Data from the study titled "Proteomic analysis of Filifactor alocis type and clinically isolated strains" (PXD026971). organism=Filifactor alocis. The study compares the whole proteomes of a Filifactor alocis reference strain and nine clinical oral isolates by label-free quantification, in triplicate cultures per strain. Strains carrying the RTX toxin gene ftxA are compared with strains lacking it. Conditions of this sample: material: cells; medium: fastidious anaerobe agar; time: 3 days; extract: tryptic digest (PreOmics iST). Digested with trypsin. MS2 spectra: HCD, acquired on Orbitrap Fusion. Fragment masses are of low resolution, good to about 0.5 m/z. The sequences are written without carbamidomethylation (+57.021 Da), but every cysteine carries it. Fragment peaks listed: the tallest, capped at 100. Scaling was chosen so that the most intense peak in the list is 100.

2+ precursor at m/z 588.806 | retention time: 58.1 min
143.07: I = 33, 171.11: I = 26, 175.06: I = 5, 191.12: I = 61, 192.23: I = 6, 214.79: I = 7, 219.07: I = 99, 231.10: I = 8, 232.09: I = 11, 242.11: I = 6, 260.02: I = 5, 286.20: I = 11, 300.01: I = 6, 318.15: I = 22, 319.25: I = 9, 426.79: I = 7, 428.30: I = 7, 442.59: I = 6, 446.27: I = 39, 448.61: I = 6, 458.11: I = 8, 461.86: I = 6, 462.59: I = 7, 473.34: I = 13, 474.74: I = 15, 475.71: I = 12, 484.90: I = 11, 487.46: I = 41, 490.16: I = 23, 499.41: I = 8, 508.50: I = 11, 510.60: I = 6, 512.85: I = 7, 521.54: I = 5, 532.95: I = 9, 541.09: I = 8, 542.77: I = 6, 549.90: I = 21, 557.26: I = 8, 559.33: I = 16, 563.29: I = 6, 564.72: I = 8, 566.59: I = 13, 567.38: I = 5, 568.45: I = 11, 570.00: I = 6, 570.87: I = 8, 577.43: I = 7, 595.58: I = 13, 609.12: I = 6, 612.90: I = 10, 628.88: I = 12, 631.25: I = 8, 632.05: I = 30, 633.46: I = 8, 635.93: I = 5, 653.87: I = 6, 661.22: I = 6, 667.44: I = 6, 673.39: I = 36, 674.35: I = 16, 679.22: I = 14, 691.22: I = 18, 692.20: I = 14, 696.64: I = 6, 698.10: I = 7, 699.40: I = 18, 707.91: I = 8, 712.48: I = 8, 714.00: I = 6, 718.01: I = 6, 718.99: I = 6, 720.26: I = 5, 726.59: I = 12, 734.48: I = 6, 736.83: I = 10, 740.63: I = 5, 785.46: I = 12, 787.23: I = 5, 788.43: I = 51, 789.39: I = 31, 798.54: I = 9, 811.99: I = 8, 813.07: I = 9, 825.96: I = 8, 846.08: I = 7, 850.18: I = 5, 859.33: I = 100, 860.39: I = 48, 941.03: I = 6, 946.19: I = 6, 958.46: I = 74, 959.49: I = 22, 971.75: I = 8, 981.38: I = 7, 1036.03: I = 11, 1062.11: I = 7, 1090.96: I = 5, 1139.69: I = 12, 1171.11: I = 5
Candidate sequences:
1. SMVADNITLGR [99%]
Theoretical neutral mass: 1175.5969 Da
Intensity explained: 44%
Protein match: Chaperone protein DnaK (dnaK, D6GR87)
Precursor neutral mass: 1175.597 Da
Order not fixed by the main ion series: S1-M2, T8-L9
Fragment matches: {"175.06": "y1", "191.12": "a2", "219.07": "b2", "232.09": "y2", "318.15": "b3", "428.30": "y4-H2O", "446.27": "y4", "559.33": "y5", "673.39": "y6", "674.35": "y6 isotope", "788.43": "y7", "789.39": "y7 isotope", "859.33": "y8", "860.39": "y8 isotope", "958.46": "y9", "959.49": "y9 isotope"}